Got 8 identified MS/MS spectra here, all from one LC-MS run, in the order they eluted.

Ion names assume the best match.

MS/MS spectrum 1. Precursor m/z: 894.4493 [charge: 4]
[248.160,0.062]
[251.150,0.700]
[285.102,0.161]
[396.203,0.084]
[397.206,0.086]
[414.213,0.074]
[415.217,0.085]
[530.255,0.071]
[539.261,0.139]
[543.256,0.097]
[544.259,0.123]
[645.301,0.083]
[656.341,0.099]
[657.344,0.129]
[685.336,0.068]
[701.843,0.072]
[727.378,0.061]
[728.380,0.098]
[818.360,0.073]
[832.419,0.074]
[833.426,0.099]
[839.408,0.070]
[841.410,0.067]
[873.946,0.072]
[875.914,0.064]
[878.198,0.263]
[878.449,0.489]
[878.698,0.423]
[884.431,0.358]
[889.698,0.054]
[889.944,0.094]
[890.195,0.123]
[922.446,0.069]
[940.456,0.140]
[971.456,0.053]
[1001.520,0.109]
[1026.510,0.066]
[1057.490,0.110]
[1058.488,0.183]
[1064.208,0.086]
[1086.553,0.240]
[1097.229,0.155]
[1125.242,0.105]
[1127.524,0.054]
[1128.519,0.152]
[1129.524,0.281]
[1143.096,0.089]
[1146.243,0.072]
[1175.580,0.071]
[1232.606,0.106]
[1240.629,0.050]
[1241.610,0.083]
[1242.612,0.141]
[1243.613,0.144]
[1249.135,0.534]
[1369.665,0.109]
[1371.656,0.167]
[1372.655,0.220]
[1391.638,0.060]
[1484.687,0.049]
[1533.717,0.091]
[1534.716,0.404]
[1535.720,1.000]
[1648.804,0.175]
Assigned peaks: 833.43: y7, 1001.52: y9, 1175.58: y11, 1232.61: y12, 1369.67: y13, 685.34: y13++, 1484.69: y14, 1086.55: y20++, 1143.10: y21++, 1249.14: y23++, 1026.51: y29+++, 1064.21: y30+++, 1097.23: y31+++, 1146.24: y32+++, 285.10: b2, 839.41: b8, 940.46: b9, 539.26: b10++, 645.30: b12++, 701.84: b13++, 1243.61: b23++, 1240.63: y23-NH3++, 922.45: b9-H2O, 530.26: b10-H2O++, 878.20: precursor-CH4SO++++, 889.70: precursor-H2O++++, 889.94: precursor-NH3++++, 878.45: precursor-CH4SO++++ isotope, 878.70: precursor-CH4SO++++ 2nd isotope, 890.20: precursor-NH3++++ isotope
Matches:
1. HM(+15.99)VLAAAETHPDIPIVLHQDHGSSPAVC(+57.02)QASIR isolated at M+1 - 0.99
Monoisotopic mass: 3572.7617 Da
Taxon: Cupriavidus necator

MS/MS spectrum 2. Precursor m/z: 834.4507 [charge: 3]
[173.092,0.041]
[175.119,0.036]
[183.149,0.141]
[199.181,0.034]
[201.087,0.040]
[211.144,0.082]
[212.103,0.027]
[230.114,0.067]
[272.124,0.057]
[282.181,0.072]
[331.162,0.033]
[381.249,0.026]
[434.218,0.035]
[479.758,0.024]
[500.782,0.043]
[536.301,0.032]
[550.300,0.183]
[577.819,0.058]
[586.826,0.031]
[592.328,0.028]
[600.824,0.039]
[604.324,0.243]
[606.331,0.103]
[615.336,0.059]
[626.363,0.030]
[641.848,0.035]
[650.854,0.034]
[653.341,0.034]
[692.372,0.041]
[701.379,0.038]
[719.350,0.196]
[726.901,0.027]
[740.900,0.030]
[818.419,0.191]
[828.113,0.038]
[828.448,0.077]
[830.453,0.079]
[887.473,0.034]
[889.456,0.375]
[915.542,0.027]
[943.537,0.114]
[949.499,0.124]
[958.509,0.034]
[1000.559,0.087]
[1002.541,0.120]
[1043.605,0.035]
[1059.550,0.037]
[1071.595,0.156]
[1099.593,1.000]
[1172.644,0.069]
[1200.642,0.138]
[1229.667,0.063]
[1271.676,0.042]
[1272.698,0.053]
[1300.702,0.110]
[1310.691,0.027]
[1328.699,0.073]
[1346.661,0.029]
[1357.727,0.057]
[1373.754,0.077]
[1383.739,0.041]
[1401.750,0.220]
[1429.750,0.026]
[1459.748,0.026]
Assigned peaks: 175.12: y1, 434.22: y3, 604.32: y5, 719.35: y6, 818.42: y7, 889.46: y8, 1002.54: y9, 1099.59: y10, 550.30: y10++, 1200.64: y11, 600.82: y11++, 1271.68: y12, 1328.70: y13, 1429.75: y14, 626.36: b6, 830.45: b8, 943.54: b9, 1000.56: b10, 500.78: b10++, 1071.60: b11, 536.30: b11++, 1172.64: b12, 586.83: b12++, 1229.67: b13, 615.34: b13++, 1300.70: b14, 650.85: b14++, 1401.75: b15, 701.38: b15++, 1310.69: y13-H2O, 577.82: b12-H2O++, 606.33: b13-H2O++, 641.85: b14-H2O++, 1383.74: b15-H2O, 692.37: b15-H2O++, 740.90: b16-H2O++, 199.18: a2, 915.54: a9, 1043.61: a11, 1373.75: a15, 828.11: precursor-H2O+++, 828.45: precursor-NH3+++, 173.09: internal AT, 183.15: internal PI-CO, 211.14: internal PI, 212.10: internal GAT-H2O, 230.11: internal GAT, 272.12: internal VDG, 282.18: internal PIA, 331.16: internal TGAT, 381.25: internal PIAV
Matches:
1. ILGRGEGFLGATGATPIAVDGLC(+57.02)VR isolated at M+1 - 0.99
Monoisotopic mass: 2499.3268 Da
Taxon: Cupriavidus necator

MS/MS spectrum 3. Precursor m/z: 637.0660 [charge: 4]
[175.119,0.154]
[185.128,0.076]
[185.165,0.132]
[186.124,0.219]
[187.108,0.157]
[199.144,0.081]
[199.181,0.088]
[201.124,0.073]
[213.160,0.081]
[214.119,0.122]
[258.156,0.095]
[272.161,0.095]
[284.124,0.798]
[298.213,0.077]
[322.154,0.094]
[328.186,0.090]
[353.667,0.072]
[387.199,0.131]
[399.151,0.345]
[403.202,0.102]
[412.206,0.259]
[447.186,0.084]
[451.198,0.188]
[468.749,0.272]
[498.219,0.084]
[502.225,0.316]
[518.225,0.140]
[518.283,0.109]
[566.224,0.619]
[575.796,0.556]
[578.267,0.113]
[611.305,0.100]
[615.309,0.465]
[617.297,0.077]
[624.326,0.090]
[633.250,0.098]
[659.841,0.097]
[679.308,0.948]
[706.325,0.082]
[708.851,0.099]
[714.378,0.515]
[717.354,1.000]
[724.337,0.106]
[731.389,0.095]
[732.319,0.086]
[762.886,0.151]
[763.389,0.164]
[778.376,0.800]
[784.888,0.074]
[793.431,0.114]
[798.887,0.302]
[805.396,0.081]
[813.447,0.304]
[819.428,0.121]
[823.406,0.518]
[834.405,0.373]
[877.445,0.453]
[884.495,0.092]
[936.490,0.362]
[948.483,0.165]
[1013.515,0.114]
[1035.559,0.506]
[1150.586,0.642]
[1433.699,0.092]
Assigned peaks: 175.12: y1, 322.15: y2, 451.20: y3, 566.22: y4, 679.31: y5, 778.38: y6, 877.45: y7, 948.48: y8, 724.34: b6, 823.41: b7, 412.21: b7++, 936.49: b8, 468.75: b8++, 1035.56: b9, 518.28: b9++, 1150.59: b10, 575.80: b10++, 624.33: b11++, 659.84: b12++, 1433.70: b13, 717.35: b13++, 798.89: b14++, 834.41: b15++, 258.16: y2-CH4SO, 387.20: y3-CH4SO, 502.23: y4-CH4SO, 615.31: y5-CH4SO, 714.38: y6-CH4SO, 813.45: y7-CH4SO, 706.33: b6-H2O, 353.67: b6-H2O++, 805.40: b7-H2O, 403.20: b7-H2O++, 185.17: internal VI-CO, 199.14: internal VV, 201.12: internal VT, 213.16: internal VI, 284.12: internal DPA, 328.19: internal IVD, 399.15: internal DPAD, 447.19: internal PADY, 518.23: internal PADYA, 617.30: internal PADYAV
Matches:
1. N(+0.98)HRDVTVIVDPADYAVVLDEM(+15.99)R isolated at M+1 - 0.90
Monoisotopic mass: 2543.2326 Da
Taxon: Cupriavidus necator

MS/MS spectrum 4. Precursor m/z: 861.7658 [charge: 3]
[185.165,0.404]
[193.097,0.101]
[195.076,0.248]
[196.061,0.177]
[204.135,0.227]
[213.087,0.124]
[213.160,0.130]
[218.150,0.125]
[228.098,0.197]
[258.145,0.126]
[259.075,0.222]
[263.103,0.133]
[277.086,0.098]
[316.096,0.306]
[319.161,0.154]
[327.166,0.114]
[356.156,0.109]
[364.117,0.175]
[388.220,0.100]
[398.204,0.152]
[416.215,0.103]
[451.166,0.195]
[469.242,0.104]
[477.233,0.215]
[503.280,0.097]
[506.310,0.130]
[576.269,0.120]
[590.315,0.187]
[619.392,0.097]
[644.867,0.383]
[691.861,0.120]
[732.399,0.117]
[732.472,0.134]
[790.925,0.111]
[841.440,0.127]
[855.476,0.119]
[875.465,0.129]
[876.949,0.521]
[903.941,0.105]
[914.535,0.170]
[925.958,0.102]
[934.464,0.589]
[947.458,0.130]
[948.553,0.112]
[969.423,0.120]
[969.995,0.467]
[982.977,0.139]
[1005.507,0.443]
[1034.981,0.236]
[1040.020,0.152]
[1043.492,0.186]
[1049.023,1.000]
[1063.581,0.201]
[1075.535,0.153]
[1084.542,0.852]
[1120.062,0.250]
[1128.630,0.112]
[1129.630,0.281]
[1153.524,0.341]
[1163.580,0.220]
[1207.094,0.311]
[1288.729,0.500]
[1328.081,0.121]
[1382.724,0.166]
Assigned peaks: 204.14: y2, 319.16: y3, 477.23: y5, 590.32: y6, 875.47: y8, 1382.72: y12, 691.86: y12++, 841.44: y15++, 876.95: y16++, 934.46: y17++, 970.00: y18++, 1005.51: y19++, 1049.02: y20++, 1084.54: y21++, 1120.06: y22++, 1163.58: y23++, 1207.09: y24++, 258.15: b3, 416.22: b5, 925.96: y17-NH3++, 1040.02: y20-H2O++, 1075.54: y21-H2O++, 327.17: b4-H2O, 398.20: b5-H2O, 469.24: b6-H2O, 388.22: a5, 185.17: internal VL-CO, 213.16: internal VL
Matches:
1. GLSSAASAAN(+0.98)AAIDHVRDWVLGTN(+0.98)GK - 0.99
Monoisotopic mass: 2582.2725 Da
Taxon: Cupriavidus necator

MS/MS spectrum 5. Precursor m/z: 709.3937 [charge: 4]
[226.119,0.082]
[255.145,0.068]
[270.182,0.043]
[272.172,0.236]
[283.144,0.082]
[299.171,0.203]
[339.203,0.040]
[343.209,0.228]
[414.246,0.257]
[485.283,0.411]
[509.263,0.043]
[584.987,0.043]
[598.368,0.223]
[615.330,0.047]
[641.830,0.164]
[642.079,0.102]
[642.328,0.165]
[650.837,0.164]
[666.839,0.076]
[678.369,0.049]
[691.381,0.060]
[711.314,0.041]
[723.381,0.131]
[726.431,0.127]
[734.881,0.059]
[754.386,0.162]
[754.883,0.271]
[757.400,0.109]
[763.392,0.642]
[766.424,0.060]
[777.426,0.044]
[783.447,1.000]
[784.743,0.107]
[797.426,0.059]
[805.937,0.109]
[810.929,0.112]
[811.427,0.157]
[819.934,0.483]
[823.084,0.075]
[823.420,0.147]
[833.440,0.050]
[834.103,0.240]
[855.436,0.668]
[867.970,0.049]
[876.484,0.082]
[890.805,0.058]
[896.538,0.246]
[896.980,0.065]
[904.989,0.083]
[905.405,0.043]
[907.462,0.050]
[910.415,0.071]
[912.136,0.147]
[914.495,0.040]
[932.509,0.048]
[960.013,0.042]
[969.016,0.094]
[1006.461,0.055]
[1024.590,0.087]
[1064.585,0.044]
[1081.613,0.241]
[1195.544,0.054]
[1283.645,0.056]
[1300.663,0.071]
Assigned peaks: 272.17: y2, 343.21: y3, 414.25: y4, 485.28: y5, 598.37: y6, 726.43: y7, 783.45: y8, 896.54: y9, 1024.59: y10, 1081.61: y11, 777.43: b7, 1300.66: b12, 650.84: b12++, 734.88: b14++, 763.39: b15++, 509.26: b15+++, 819.93: b16++, 876.48: b17++, 904.99: b18++, 969.02: b19++, 255.15: y2-NH3, 766.42: y8-NH3, 1064.59: y11-NH3, 1283.65: b12-NH3, 641.83: b12-H2O++, 642.33: b12-NH3++, 754.39: b15-H2O++, 754.88: b15-NH3++, 810.93: b16-H2O++, 811.43: b16-NH3++, 867.97: b17-NH3++, 960.01: b19-H2O++, 226.12: internal PAG, 299.17: internal LGQ, 339.20: internal PAGL
Matches:
1. QVHADLLHVADTPAGLLGQLGQLAAAPR isolated at M+2 - 0.99
Monoisotopic mass: 2831.5406 Da
Taxon: Cupriavidus necator

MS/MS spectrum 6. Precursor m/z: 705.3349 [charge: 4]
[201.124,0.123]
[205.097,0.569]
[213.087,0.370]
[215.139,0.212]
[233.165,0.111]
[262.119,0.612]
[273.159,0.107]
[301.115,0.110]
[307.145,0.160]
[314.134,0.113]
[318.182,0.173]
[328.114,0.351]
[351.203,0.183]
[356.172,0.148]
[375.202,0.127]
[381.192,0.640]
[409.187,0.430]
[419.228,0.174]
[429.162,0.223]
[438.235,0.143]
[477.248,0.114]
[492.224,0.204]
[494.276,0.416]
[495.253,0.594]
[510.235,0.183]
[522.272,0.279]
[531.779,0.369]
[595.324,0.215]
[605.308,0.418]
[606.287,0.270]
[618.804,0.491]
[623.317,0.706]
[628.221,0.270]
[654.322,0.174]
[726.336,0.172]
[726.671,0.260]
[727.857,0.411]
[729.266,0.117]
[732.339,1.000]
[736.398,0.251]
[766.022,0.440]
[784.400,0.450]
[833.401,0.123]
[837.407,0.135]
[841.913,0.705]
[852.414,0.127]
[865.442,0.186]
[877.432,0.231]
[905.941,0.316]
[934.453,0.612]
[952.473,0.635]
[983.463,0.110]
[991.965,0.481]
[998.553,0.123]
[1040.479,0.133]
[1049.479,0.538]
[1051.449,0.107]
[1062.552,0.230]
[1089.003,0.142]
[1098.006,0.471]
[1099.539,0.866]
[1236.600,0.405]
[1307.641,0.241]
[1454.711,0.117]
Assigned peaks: 351.20: y3, 438.24: y4, 495.25: y5, 736.40: y7, 865.44: y8, 952.47: y9, 1099.54: y10, 1236.60: y11, 618.80: y11++, 1307.64: y12, 654.32: y12++, 1454.71: y13, 727.86: y13++, 784.40: y14++, 841.91: y15++, 877.43: y16++, 905.94: y17++, 934.45: y18++, 991.97: y19++, 1049.48: y20++, 732.34: y21+++, 766.02: y22+++, 205.10: b2, 262.12: b3, 409.19: b4, 522.27: b5, 623.32: b6, 1098.01: b21++, 477.25: y5-H2O, 606.29: y6-NH3, 833.40: y15-NH3++, 1040.48: y20-H2O++, 605.31: b6-H2O, 1089.00: b21-H2O++, 381.19: a4, 494.28: a5, 595.32: a6, 213.09: internal PD, 215.14: internal IT, 301.12: internal DGGA, 314.13: internal TPD, 318.18: internal GFI, 328.11: internal PDD, 356.17: internal FAH, 419.23: internal GFIT, 429.16: internal TPDD
Matches:
1. GFGFITPDDGGADLFAHFSEIQGSGFK isolated at M+1 - 0.99
Monoisotopic mass: 2816.3082 Da
Taxon: Cupriavidus necator

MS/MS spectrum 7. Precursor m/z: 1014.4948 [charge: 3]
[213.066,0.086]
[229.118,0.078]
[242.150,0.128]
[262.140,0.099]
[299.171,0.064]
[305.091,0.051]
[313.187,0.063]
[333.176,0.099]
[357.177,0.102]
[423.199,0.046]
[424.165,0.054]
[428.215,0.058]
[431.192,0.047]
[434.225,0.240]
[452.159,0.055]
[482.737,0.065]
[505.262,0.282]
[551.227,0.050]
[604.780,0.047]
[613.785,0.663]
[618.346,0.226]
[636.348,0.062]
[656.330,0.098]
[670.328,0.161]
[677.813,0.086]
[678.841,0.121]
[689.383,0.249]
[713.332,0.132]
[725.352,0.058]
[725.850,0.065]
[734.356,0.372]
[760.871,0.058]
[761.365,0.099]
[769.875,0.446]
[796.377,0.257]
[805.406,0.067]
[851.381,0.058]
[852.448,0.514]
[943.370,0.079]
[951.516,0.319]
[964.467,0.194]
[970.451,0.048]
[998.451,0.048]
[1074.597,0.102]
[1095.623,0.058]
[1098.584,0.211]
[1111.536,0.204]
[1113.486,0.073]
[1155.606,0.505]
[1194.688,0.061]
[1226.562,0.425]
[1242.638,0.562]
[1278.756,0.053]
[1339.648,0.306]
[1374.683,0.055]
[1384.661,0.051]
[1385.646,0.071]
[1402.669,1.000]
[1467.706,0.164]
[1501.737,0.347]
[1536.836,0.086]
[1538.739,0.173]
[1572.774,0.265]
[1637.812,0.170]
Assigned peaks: 262.14: y2, 333.18: y3, 434.23: y4, 505.26: y5, 618.35: y6, 689.38: y7, 852.45: y8, 951.52: y9, 1098.58: y10, 1155.61: y11, 1242.64: y12, 1402.67: y13, 1501.74: y14, 1572.77: y15, 636.35: b6, 796.38: b7, 964.47: b9, 482.74: b9++, 1111.54: b10, 1226.56: b11, 613.79: b11++, 1339.65: b12, 670.33: b12++, 1467.71: b13, 734.36: b13++, 1538.74: b14, 769.88: b14++, 1637.81: b15, 1384.66: y13-H2O, 1385.65: y13-NH3, 604.78: b11-H2O++, 725.35: b13-H2O++, 725.85: b13-NH3++, 760.87: b14-H2O++, 761.37: b14-NH3++, 229.12: internal DL, 242.15: internal LQ, 299.17: internal QAV, 305.09: internal C(+57.02)SG, 313.19: internal LQA, 357.18: internal DLQ, 428.22: internal DLQA, 431.19: internal PAFD, 452.16: internal C(+57.02)SGF
Matches:
1. LGITNHC(+57.02)PAFDLQAVC(+57.02)SGFVYALATADK isolated at M+2 - 0.99
Monoisotopic mass: 3038.4630 Da
Taxon: Cupriavidus necator

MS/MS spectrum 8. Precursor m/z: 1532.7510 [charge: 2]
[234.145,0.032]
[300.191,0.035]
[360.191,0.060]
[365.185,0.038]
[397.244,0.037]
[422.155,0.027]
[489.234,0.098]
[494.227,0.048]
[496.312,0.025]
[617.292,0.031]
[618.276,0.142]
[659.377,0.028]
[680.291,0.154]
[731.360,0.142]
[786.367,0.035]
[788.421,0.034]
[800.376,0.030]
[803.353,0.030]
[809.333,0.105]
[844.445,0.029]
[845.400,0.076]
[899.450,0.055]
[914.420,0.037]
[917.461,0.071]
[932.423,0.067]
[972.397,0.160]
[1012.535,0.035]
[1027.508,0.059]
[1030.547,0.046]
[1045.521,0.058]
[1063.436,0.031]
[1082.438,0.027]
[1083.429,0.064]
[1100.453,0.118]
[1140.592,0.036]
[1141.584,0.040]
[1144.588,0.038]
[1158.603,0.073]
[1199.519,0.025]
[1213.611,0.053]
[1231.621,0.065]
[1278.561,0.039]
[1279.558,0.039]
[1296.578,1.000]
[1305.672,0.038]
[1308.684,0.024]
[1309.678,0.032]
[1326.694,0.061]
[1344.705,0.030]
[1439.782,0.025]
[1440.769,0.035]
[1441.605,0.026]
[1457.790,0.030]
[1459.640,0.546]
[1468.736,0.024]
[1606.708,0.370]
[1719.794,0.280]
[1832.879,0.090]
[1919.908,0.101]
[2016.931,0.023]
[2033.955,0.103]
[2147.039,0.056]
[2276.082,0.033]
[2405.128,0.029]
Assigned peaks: 234.15: y2, 365.19: y3, 494.23: y4, 680.29: y6, 809.33: y7, 972.40: y8, 1100.45: y9, 1199.52: y10, 1296.58: y11, 1459.64: y12, 1606.71: y13, 1719.79: y14, 1832.88: y15, 1919.91: y16, 2033.96: y17, 2147.04: y18, 2276.08: y19, 2405.13: y20, 300.19: b3, 397.24: b4, 496.31: b5, 659.38: b6, 788.42: b7, 917.46: b8, 1030.55: b9, 1144.59: b10, 1231.62: b11, 1344.71: b12, 1457.79: b13, 1082.44: y9-H2O, 1083.43: y9-NH3, 1278.56: y11-H2O, 1279.56: y11-NH3, 2016.93: y17-NH3, 899.45: b8-H2O, 1012.54: b9-H2O, 1213.61: b11-H2O, 1326.69: b12-H2O, 1439.78: b13-H2O, 1440.77: b13-NH3, 360.19: internal PVY, 422.16: internal YEE, 489.23: internal PVYE, 617.29: internal PVQYE, 618.28: internal PVYEE, 731.36: internal PVYEEL
Matches:
1. SVLPVYEELNSLLFYPVQYEGEEMSK isolated at M+1 - 0.99
Monoisotopic mass: 3062.4835 Da

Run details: Species: Cupriavidus necator H16. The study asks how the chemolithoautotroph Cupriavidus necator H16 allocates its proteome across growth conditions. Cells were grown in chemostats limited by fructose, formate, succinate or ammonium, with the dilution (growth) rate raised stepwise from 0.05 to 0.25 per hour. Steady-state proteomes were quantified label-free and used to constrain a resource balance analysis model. Experimental condition: strain: H16 (DSM 428); genome: GCA_000009285.2; material: whole cells; setting: chemostat steady state; medium: minimal medium, ammonium limitation (fructose carbon source); dilution rate: 0.25 per hour. Digestion enzyme: trypsin. Tandem mass spectra were obtained on Q Exactive HF by means of HCD fragmentation.